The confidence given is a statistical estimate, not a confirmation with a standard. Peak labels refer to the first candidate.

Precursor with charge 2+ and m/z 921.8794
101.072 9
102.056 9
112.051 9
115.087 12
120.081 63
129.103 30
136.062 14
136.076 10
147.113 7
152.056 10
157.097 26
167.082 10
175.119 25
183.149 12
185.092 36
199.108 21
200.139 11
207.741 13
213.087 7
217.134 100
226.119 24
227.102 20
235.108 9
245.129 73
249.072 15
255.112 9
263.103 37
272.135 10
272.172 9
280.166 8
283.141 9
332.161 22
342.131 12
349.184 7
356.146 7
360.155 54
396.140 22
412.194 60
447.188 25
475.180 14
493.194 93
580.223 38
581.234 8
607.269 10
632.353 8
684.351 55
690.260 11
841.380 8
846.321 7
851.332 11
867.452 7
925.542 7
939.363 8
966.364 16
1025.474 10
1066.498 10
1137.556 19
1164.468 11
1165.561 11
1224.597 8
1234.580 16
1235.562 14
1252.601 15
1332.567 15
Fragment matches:
y(2) +DD 249.072
y(3) +F 396.140
y(4) +P 493.194
y(5) +S 580.223
b(2) +DR 272.135
b(9) 939.363
b(11) +PQ 1164.468
y(4)-H2O 475.180
b(2)-NH3 255.112
b(4)-H3PO4 412.194
b(6)-H2O 690.260
b(9)-H3PO4 841.380
b(11)-H3PO4 1066.498
b(12)-H3PO4 1165.561
b(13)-H3PO4 1252.601
b(13)-H2O 1332.567
internal GPQ 283.141
internal SPF 332.161
internal PFD 360.155
internal SPFD 447.188
immonium Q 101.072
immonium F 120.081
Putative peptide: DRAS[Phospho]PTSSGPQVSPFDD, good
Modifications: phosphorylation on S4 | Bonds covered: 7 of 16 | Observed mass: 1841.744 Da | Residues whose order the peaks leave open: D1-R2, A3-G9, P10-Q11

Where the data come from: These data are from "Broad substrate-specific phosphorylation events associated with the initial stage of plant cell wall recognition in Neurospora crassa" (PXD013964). Origin (species): Neurospora crassa. Sample details: strain: FGSC 2489; genotype: wild type; medium: Vogel's salts, pre-grown on 2% sucrose; treatment: cellobiose; dose: 0.5%; time: 2 minute; extract: IMAC phosphopeptide enrichment. The sample was digested using trypsin. Which instrument? Q Exactive.